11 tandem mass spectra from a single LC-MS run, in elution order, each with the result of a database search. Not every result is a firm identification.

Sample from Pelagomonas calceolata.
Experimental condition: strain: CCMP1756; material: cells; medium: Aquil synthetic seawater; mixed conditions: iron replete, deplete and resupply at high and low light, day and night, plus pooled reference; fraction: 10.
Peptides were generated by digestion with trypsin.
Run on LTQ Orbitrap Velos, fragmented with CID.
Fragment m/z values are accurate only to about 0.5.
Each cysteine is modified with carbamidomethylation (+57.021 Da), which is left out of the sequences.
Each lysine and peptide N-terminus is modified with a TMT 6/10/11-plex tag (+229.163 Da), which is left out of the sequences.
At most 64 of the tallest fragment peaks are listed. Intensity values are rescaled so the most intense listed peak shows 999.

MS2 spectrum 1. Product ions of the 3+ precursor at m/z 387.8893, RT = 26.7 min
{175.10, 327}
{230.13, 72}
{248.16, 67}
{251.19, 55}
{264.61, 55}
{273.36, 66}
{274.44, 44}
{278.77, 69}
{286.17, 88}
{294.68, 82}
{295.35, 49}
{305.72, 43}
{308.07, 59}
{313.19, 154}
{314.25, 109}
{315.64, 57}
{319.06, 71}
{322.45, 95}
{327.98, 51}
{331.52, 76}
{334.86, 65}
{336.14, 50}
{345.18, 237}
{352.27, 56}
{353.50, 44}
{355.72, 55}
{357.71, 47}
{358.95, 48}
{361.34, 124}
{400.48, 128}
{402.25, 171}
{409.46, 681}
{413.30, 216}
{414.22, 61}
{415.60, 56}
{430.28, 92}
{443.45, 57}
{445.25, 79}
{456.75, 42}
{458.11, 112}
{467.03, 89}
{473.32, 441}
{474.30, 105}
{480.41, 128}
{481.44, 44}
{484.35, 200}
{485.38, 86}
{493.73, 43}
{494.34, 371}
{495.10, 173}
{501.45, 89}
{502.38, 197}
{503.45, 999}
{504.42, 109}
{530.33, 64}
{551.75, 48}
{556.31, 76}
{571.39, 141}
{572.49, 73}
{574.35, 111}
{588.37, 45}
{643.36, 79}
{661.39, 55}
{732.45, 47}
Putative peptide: DGATSAVRR
ID confidence: 98%
Calculated mass: 1160.6465 Da
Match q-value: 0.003
Marked peaks:
y1 175.10
y4^2+ 251.19
y5^2+ 294.68
y2-H2O 313.19
b1 345.18
b2 402.25
y8^2+ 409.46
y3-NH3 413.30
y3-NH3 isotope 414.22
y3 430.28
a3 445.25
b3 473.32
b3 isotope 474.30
y4-NH3 484.35
y4-NH3 isotope 485.38
b8^2+ 494.34
y4 501.45
b4-H2O 556.31
y5-NH3 571.39
b4 574.35
y5 588.37
b5-H2O 643.36
b5 661.39
b6 732.45

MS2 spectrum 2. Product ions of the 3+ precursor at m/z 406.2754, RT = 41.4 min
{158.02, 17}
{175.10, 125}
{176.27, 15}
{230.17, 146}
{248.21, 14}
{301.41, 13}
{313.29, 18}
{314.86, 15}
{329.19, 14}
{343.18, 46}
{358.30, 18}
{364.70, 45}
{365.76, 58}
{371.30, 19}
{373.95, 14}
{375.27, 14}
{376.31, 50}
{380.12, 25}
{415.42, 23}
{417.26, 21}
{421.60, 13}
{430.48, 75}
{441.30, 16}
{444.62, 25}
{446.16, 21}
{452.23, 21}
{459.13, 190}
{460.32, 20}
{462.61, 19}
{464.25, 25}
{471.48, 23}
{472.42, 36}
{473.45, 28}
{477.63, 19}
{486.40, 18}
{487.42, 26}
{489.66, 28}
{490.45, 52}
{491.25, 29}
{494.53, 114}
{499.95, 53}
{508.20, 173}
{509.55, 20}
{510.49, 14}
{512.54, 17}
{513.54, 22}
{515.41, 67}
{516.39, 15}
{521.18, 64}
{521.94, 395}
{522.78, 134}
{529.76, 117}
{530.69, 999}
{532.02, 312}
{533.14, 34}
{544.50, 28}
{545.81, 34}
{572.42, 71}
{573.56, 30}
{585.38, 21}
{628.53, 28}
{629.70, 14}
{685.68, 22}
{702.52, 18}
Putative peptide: AGTILKR
ID confidence: 85%
Calculated mass: 1215.8069 Da
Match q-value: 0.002
Marked peaks:
y1 175.10
b3^2+ 230.17
b3 459.13
b3 isotope 460.32
b6^2+ 521.94
y2 532.02
y2 isotope 533.14
b4 572.42
b4 isotope 573.56

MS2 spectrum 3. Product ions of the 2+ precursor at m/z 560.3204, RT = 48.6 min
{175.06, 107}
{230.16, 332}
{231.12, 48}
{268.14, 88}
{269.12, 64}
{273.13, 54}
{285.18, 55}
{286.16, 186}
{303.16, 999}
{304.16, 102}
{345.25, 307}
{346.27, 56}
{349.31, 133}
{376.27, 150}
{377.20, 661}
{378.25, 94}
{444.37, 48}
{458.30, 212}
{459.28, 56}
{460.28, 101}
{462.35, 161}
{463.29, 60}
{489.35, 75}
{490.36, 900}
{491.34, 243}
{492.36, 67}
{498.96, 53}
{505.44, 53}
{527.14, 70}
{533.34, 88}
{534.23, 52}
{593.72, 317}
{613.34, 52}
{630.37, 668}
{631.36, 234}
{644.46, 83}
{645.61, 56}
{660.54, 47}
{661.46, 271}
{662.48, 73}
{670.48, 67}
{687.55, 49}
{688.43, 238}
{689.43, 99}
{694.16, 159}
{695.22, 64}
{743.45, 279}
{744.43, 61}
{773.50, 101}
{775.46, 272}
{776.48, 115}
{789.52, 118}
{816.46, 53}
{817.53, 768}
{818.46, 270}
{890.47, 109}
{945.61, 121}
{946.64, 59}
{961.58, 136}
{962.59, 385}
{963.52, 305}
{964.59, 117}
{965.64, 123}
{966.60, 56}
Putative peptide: FIPTEQR
ID confidence: 90%
Calculated mass: 1118.6287 Da
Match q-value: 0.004
Marked peaks:
y1 175.06
y2-H2O 285.18
y2-NH3 286.16
y2 303.16
a1 349.31
b1 377.20
b1 isotope 378.25
a2 462.35
b2 490.36
b2 isotope 491.34
y4 533.34
y5-NH3 613.34
y5 630.37
y5 isotope 631.36
a4 660.54
b4-H2O 670.48
b4 688.43
b4 isotope 689.43
y6 743.45
y6 isotope 744.43
a5 789.52
b5 817.53
b5 isotope 818.46
b6 945.61
b6 isotope 946.64

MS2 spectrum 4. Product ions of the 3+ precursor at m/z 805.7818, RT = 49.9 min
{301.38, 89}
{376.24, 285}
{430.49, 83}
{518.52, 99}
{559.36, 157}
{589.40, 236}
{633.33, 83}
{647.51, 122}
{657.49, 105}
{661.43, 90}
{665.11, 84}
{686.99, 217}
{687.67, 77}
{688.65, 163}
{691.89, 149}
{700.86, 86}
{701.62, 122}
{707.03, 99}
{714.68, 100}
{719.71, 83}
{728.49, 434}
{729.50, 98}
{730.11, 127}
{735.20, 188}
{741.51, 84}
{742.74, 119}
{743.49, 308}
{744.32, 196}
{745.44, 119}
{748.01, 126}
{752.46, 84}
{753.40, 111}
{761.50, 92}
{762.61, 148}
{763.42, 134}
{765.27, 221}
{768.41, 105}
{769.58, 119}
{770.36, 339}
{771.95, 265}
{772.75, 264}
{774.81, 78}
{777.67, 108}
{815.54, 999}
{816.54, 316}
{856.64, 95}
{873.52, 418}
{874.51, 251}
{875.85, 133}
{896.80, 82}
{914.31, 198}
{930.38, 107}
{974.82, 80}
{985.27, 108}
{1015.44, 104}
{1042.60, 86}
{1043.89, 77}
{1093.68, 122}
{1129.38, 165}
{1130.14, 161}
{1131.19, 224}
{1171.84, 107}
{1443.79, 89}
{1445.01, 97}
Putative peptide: AEEQADAAKLDPEAAAK
ID confidence: 99%
Calculated mass: 2414.3262 Da
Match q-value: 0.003
Marked peaks:
b1 301.38
y1 376.24
y3 518.52
b3 559.36
y4 589.40
b9^2+ 686.99
y9^2+ 700.86
b10^2+ 743.49
y11^2+ 771.95
y6 815.54
y6 isotope 816.54
b6 873.52
b6 isotope 874.51
b13^2+ 914.31
y7 930.38
b8 1015.44
y8 1043.89

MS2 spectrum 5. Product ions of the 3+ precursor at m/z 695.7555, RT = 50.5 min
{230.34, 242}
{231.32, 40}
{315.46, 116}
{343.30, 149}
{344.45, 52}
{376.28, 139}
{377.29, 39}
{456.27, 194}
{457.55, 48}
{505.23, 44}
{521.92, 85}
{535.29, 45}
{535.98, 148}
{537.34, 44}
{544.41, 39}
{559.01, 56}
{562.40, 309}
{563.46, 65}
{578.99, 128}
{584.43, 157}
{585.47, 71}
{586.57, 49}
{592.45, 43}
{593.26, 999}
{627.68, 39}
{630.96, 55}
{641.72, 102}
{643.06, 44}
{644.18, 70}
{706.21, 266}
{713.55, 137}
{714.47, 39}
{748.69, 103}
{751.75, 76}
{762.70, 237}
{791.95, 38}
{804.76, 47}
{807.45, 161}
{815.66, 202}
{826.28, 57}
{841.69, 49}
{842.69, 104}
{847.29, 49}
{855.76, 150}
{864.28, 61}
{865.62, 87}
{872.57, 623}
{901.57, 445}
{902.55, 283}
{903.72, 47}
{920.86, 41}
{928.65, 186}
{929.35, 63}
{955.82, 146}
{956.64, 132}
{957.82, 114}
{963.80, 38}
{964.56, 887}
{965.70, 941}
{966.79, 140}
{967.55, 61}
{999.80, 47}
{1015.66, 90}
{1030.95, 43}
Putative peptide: IIQEKNPELGEK
ID confidence: 99%
Calculated mass: 2084.2450 Da
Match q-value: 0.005
Marked peaks:
b1 343.30
y1 376.28
y1 isotope 377.29
b2 456.27
b5^2+ 535.98
y3-H2O 544.41
y3 562.40
y3 isotope 563.46
b3 584.43
b3 isotope 585.47
b6^2+ 593.26
b7^2+ 641.72
b8^2+ 706.21
b4 713.55
b4 isotope 714.47
b9^2+ 762.70
y10^2+ 815.66
b11^2+ 855.76
y6 901.57
y6 isotope 902.55
y7 1015.66

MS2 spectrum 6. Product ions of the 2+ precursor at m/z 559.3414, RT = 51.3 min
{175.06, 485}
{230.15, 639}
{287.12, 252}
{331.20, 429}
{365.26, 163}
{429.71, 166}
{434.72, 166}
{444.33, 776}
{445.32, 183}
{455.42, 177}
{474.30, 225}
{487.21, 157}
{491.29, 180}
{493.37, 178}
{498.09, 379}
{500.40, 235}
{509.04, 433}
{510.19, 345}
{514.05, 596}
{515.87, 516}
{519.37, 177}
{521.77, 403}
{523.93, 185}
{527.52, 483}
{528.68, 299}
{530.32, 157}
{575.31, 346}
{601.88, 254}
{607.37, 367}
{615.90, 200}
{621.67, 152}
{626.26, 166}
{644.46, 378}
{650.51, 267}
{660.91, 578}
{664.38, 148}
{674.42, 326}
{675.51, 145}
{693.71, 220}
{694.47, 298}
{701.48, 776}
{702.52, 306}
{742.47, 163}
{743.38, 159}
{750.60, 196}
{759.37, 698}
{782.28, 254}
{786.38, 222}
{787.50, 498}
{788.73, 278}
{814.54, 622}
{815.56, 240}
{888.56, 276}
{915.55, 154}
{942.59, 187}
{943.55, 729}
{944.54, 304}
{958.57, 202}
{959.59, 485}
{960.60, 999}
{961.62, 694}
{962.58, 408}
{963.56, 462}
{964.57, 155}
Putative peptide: TLVTGLER
ID confidence: 98%
Calculated mass: 1116.6706 Da
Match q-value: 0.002
Marked peaks:
y1 175.06
y2-NH3 287.12
b1 331.20
b2 444.33
b2 isotope 445.32
y4 474.30
y5 575.31
b4 644.46
y6 674.42
y6 isotope 675.51
b5 701.48
b5 isotope 702.52
y7 787.50
b6 814.54
b6 isotope 815.56
a7 915.55
b7 943.55
b7 isotope 944.54

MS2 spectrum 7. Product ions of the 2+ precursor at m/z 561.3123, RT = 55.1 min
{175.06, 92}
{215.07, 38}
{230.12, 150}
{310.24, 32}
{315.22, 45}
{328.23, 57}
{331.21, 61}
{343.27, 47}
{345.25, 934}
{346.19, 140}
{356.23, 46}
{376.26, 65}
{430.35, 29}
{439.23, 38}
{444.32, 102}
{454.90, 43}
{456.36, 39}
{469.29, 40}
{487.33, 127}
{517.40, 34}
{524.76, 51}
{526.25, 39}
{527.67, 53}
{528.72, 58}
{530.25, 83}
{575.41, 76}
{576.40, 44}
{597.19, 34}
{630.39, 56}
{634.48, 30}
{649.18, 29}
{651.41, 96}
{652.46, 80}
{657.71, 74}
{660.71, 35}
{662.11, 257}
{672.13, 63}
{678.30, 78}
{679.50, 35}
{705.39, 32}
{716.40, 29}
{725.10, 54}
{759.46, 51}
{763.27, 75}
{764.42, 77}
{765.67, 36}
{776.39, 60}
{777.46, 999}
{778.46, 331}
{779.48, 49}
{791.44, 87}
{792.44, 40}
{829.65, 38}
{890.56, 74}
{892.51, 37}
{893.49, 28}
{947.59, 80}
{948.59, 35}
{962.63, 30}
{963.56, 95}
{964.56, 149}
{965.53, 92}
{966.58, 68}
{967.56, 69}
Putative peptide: TLMSDLGR
ID confidence: 90%
Calculated mass: 1120.6113 Da
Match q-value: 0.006
Marked peaks:
y1 175.06
y3-NH3 328.23
b1 331.21
y3 345.25
b2 444.32
y5-NH3 530.25
b3 575.41
y6 678.30
y6 isotope 679.50
b5-H2O 759.46
b5 777.46
b5 isotope 778.46
y7 791.44
y7 isotope 792.44
b6 890.56
b7 947.59
b7 isotope 948.59

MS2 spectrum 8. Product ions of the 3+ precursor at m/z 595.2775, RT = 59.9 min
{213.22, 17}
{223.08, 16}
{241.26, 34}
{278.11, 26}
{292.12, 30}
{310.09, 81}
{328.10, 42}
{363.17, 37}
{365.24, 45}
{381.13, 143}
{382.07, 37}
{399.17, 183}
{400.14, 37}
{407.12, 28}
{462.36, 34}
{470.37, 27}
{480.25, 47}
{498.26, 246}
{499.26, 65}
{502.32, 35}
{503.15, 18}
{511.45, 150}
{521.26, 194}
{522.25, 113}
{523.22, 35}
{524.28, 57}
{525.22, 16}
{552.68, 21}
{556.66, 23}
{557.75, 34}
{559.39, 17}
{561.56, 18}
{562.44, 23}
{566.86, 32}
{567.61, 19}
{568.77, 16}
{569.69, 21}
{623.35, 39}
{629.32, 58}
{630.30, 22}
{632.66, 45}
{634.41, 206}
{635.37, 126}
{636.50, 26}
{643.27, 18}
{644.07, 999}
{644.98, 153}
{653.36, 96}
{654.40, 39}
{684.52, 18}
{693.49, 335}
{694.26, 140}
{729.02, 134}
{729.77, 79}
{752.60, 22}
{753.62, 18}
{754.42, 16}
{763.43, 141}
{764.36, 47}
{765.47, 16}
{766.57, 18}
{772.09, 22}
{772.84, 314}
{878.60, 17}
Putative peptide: unassigned

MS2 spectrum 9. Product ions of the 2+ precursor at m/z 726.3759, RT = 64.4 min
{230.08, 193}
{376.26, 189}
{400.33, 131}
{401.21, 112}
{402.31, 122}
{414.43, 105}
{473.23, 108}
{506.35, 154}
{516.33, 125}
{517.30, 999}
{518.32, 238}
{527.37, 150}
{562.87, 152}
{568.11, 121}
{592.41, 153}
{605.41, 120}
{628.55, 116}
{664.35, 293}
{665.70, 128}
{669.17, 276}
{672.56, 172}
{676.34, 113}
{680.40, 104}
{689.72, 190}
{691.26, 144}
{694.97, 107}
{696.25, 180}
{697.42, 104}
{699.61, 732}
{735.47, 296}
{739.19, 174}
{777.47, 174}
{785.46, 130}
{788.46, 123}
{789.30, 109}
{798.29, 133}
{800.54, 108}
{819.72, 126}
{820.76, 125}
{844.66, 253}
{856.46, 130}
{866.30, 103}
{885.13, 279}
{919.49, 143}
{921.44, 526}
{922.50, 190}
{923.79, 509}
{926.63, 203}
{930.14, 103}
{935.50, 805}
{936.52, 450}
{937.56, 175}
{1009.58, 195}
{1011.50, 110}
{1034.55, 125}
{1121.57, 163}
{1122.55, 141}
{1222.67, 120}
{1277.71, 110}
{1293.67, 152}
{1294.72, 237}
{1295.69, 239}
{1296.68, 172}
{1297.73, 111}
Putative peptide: TADFAWLGGER
ID confidence: 95%
Calculated mass: 1450.7408 Da
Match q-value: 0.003
Marked peaks:
b2 402.31
b3 517.30
b3 isotope 518.32
b4 664.35
b5 735.47
y7 788.46
b6 921.44
b6 isotope 922.50
y8 935.50
y8 isotope 936.52
b7 1034.55
y10 1121.57
y10 isotope 1122.55
b10 1277.71

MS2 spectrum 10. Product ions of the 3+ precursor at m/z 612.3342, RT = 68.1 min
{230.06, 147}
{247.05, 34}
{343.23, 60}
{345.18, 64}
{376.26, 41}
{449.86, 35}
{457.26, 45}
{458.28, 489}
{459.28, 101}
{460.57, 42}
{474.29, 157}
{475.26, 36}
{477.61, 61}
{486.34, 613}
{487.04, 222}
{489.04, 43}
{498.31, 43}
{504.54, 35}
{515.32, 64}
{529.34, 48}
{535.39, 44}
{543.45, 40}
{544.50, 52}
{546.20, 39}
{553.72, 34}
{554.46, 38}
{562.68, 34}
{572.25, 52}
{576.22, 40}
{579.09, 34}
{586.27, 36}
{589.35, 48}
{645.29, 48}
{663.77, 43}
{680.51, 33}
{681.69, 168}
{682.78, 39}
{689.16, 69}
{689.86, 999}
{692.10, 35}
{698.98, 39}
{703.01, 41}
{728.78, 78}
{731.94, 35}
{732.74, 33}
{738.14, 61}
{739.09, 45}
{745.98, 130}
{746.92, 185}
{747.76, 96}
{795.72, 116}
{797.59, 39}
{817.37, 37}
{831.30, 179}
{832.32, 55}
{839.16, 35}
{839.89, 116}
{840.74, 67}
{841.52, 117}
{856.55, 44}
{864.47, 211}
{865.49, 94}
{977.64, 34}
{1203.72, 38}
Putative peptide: unknown

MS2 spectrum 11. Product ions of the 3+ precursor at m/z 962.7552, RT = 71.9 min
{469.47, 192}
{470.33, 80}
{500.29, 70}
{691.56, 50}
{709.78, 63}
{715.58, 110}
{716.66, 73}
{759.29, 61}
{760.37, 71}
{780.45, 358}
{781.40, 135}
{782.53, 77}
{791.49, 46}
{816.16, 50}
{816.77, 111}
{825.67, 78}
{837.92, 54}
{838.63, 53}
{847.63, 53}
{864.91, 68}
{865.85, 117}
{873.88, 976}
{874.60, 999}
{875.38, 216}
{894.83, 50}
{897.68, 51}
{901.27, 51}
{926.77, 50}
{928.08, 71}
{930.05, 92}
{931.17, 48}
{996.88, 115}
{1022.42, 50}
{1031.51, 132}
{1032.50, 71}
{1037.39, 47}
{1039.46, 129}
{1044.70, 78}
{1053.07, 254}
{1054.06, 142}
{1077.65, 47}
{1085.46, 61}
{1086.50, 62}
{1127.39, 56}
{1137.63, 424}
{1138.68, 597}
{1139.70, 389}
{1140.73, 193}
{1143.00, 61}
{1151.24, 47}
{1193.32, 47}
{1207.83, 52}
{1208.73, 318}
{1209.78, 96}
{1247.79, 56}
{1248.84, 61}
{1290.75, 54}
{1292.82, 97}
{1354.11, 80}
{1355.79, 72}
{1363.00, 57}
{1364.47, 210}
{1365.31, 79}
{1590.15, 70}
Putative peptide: none found